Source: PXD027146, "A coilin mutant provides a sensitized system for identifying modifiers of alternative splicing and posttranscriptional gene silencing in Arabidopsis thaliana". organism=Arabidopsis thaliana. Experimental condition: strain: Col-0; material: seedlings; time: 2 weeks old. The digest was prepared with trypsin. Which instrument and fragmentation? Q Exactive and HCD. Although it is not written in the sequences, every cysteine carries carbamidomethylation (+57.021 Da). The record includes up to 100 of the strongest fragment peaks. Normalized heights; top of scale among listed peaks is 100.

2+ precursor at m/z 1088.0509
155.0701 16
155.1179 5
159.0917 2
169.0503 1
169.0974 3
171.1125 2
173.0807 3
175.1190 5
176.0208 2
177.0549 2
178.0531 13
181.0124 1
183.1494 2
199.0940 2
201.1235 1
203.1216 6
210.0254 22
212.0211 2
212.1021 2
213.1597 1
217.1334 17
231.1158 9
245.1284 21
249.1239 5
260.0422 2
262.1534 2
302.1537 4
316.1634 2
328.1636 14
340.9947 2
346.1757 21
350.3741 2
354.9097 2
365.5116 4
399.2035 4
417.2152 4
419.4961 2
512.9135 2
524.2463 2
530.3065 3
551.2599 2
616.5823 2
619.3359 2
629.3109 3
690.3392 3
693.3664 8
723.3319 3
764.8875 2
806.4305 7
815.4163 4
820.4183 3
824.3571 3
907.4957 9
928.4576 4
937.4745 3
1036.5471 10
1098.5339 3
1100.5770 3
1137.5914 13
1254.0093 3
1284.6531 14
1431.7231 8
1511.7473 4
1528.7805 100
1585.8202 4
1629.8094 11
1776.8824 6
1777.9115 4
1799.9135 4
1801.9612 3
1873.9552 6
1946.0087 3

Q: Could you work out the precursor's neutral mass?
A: Neutral mass: 2174.087 Da; formula: (m/z − 1.00728) × 2.

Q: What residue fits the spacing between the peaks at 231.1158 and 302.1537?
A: The gap amounts to 71.0379; the matching residue is alanine (A) at residue mass 71.0371.

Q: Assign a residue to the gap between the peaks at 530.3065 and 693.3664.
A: Gap of 163.0599 observed, consistent with residue mass 163.0633 for tyrosine (Y).

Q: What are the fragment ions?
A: 175.1190 y1; 530.3065 y4; 693.3664 y5; 907.4957 y7; 1036.5471 y8; 1137.5914 y9; 1284.6531 y10; 1431.7231 y11; 1528.7805 y12; 764.8875 y12++; 1629.8094 y13; 815.4163 y13++; 1776.8824 y14; 1873.9552 y15; 937.4745 y15++; 231.1158 b2; 302.1537 b3; 399.2035 b4; 1511.7473 y12-NH3; 928.4576 y15-H2O++; 629.3109 b6-H2O; 203.1216 a2; 169.0974 AP internal; 217.1334 PF-CO internal; 245.1284 PF internal; 249.1239 FT internal; 316.1634 APF internal; 328.1636 PFT-H2O internal; 346.1757 PFT internal; 417.2152 APFT internal; 723.3319 PFFTET internal

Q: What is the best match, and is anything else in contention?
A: VMAPFTPFFTETLYQNLR
Match confidence: 99%

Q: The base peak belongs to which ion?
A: You are looking at y12 at m/z 1528.7805, which corresponds to the last 12 residues (PFFTETLYQNLR), charge 1+.

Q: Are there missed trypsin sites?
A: No missed sites.